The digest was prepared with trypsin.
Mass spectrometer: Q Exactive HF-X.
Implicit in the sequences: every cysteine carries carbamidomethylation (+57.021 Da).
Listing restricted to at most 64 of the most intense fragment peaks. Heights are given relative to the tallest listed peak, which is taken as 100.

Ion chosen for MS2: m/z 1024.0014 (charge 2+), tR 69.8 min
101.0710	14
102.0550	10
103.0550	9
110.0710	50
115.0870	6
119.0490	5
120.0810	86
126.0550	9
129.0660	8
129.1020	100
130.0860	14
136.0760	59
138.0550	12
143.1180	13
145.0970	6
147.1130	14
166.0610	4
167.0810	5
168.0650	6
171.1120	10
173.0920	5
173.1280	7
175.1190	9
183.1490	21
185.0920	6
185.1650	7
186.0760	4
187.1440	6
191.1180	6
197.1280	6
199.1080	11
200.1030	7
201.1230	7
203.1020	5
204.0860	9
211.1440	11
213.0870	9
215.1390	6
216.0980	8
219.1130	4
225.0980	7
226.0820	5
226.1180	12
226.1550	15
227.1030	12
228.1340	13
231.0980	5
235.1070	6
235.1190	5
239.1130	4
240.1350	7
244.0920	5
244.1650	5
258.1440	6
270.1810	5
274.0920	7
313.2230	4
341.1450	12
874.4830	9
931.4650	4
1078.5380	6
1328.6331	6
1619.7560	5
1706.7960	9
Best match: AVGISGSFSYFYYMIVSR
Match confidence: 90%
Formula: C97H139N21O26S
Calculated monoisotopic mass: 2045.9921 Da
Order taken from the database: A1-V2, G6-F8, S9-Y10, Y12-S17
Fragment annotation: immonium F = 120.0810; immonium Y = 136.0760; a2 = 143.1180; b2 = 171.1120; y1 = 175.1190; b3 = 228.1340; int(GIS-H2O) = 240.1350; int(GIS) = 258.1440; int(VGI) = 270.1810; y7 = 931.4650; y8 = 1078.5380; y10 = 1328.6331; y13 = 1619.7560; y14 = 1706.7960